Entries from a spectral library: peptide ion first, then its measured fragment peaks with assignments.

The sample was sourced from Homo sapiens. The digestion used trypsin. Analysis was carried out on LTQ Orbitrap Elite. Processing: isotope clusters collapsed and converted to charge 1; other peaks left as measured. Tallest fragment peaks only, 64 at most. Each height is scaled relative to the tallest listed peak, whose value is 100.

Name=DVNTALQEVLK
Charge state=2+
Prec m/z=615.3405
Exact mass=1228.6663
"mz","I","Annotation"
"117.137","13",""
"117.341","12",""
"143.083","14",""
"147.113","15","y1"
"159.092","18",""
"187.108","100","a2"
"188.107","18",""
"215.104","29","b2"
"260.197","13","y2"
"295.441","11",""
"308.807","14",""
"329.146","15","b3"
"334.112","18",""
"468.298","21",""
"499.288","36","y9-H2O 2+"
"499.783","25","y9-NH3 2+"
"729.453","58","y6"
"800.488","41","y7"
"801.479","15",""
"901.543","23","y8"
"998.560","23","y9-NH3"
"1010.565","14",""
"1015.569","19","y9"
P(correct): 99%